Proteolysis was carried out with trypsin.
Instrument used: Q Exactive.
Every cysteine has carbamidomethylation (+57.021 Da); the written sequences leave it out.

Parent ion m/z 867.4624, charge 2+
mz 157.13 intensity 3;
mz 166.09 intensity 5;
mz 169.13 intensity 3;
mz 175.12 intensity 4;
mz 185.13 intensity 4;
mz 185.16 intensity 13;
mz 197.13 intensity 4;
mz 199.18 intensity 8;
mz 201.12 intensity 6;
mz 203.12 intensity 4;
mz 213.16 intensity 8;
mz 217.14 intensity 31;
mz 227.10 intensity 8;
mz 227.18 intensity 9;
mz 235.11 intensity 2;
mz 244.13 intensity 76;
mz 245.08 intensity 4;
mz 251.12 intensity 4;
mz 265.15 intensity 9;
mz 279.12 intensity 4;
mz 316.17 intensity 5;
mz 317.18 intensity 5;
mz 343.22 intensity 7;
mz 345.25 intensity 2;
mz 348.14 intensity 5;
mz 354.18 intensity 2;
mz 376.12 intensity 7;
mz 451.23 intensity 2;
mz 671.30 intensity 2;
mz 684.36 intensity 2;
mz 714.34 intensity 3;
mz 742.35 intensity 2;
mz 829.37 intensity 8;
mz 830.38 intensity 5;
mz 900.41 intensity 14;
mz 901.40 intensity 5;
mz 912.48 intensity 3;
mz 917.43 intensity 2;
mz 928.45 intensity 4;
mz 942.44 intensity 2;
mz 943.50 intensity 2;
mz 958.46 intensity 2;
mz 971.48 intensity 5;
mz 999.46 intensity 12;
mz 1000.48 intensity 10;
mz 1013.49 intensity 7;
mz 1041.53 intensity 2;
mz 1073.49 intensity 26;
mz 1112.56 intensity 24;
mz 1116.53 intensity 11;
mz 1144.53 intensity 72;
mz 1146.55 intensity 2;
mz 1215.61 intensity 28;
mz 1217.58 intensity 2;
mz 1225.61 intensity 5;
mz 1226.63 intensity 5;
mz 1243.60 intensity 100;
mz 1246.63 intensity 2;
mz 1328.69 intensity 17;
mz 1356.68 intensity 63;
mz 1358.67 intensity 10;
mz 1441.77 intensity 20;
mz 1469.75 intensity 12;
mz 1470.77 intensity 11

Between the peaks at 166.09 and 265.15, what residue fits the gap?
It works out to 99.06, which fits valine (V) (residue mass 99.07).

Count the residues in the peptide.
It has 15 residues.

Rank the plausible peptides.
MLAEDELRDAVLLVF
Confidence: 98%

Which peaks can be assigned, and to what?
166.09 -> y1, 265.15 -> y2, 316.17 -> b3, 958.46 -> b8, 1073.49 -> b9, 1144.53 -> b10, 1243.60 -> b11, 1356.68 -> b12, 1469.75 -> b13, 217.14 -> a2, 1116.53 -> a10, 1215.61 -> a11, 1328.69 -> a12, 1441.77 -> a13, 157.13 -> int. LA-CO, 185.13 -> int. LA, 185.16 -> int. VL-CO, 199.18 -> int. LL-CO, 213.16 -> int. VL, 227.18 -> int. LL, 245.08 -> int. ED

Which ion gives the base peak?
m/z 1243.60 = b11; the first 11 residues (MLAEDELRDAV), charge 1+.

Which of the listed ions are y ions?
y1 and y2.

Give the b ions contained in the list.
b3, b8, b9, b10, b11, b12 and b13.